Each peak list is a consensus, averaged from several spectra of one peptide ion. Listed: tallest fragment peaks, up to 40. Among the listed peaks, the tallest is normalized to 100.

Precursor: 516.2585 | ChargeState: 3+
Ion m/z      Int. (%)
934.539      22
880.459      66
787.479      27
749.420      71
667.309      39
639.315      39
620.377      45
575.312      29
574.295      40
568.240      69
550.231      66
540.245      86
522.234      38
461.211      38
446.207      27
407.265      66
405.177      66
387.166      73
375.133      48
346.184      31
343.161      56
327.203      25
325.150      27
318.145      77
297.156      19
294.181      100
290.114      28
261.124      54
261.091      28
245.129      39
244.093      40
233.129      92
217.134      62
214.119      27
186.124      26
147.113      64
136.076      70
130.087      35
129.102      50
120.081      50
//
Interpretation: PYGSYVMENVLFK - high
Organism: Escherichia coli | Order taken from the database: P1-Y2, N9-V10
Fragment ions:
Imm-F 120.081
y1-18 129.102
y1-17 130.087
Imm-Y 136.076
y1 147.113
internal NV-28 186.124
internal NV 214.119
a2 233.129
internal EN 244.093
internal ME 261.091
b2 261.124
y2 294.181
b3 318.145
internal ENV-18 325.150
internal NVL 327.203
internal ENV 343.161
internal MEN 375.133
b4-18 387.166
b4 405.177
y3 407.265
a5 540.245
b5-18 550.231
b5 568.240
y5 620.377
a6 639.315
b6 667.309
y6 749.420
y7 880.459

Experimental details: Sample origin: Escherichia coli. Fragmentation method: HCD.